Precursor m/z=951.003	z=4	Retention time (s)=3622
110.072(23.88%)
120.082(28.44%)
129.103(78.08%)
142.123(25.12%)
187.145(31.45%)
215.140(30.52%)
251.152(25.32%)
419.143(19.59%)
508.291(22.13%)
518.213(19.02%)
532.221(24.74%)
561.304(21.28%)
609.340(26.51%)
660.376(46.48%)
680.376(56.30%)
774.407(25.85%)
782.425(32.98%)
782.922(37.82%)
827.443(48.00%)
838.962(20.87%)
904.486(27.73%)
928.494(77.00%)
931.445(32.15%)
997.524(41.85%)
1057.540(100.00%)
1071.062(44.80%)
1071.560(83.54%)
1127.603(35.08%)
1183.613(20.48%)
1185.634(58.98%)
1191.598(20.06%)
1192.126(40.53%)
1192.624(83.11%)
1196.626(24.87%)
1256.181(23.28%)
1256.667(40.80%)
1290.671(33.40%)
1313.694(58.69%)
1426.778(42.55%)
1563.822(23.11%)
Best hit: ITDSDVKGDLFVKELFWMLHLQKETFATYVAR
Est. probability: 99%
Modifications: none; Protein match: Izumo sperm-egg fusion protein 1 (IZUMO1, Q8IYV9); Position in protein: 97-128; Precursor neutral mass: 3799.983 Da
Peak labels:
110.072	imm. H
120.082	imm. F
187.145	a2
215.140	b2
251.152	LH internal
419.143	TDSD internal
508.291	y4
609.340	y5
680.376	y6
774.407	b14(2+)
782.425	y13(2+)
782.922	y13(2+) 13C
827.443	y7
838.962	y14(2+)
904.486	b16(2+)
928.494	y8
931.445	b9
997.524	b17(2+)
1057.540	y9
1071.062	y17(2+)
1071.560	y17(2+) 13C
1127.603	y18(2+)
1183.613	y19-17(2+)
1185.634	y10
1191.598	b11
1192.126	y19(2+)
1192.624	y19(2+) 13C
1256.181	y20(2+)
1290.671	b12
1313.694	y11
1426.778	y12

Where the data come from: The biological source of the sample is Homo sapiens. Digestion was done with trypsin. Tandem mass spectra were obtained by HCD.